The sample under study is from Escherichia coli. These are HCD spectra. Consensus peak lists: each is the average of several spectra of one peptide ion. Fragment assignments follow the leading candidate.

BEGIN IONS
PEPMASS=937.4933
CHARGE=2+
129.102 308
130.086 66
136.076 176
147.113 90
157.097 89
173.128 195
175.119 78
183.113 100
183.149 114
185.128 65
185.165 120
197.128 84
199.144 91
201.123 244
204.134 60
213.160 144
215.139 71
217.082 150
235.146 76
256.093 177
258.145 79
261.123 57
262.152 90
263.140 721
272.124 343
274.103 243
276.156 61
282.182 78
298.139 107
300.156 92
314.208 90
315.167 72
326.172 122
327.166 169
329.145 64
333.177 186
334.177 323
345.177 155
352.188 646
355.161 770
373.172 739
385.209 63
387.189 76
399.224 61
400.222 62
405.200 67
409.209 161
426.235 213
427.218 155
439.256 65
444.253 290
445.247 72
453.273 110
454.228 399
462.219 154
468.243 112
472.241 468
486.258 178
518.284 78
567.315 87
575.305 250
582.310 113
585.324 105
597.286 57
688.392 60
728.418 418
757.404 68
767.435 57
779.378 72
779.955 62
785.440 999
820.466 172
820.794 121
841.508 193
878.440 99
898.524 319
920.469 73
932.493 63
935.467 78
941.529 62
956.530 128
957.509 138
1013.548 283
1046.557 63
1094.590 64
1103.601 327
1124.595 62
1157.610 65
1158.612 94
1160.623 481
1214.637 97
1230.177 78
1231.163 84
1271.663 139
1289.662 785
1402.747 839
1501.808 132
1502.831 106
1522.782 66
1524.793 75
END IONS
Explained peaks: 129.102 = a2, 130.086 = y1-NH3, 147.113 = y1, 157.097 = b2, 173.128 = int TV-CO, 183.113 = int TV-H2O, 185.165 = int VI-CO, 201.123 = int TV, 213.160 = int VI, 217.082 = int DT, 256.093 = int GDT-H2O, 272.124 = b3, 274.103 = int GDT, 314.208 = int TVI, 315.167 = y2-H2O, 326.172 = int DLP, 333.177 = y2, 345.177 = a4, 355.161 = b4-H2O, 373.172 = b4, 439.256 = int DLPL, 453.273 = int PLLE, 454.228 = b5-H2O, 462.219 = y3, 472.241 = b5, 567.315 = b6-H2O, 575.305 = y4, 585.324 = b6, 688.392 = y5, 767.435 = y6-H2O, 785.440 = y6, 898.524 = y7, 1013.548 = y8, 1160.623 = y9, 1271.663 = y10-H2O, 1289.662 = y10, 1402.747 = y11, 1501.808 = y12, 1502.831 = y12 13C
Ranking:
* VGDTVIEFDLPLLEE(cam)K (0.75)
* VGDTVIEFDLPLLE(cam)EK (0.25)
Same sequence; the site is what is uncertain.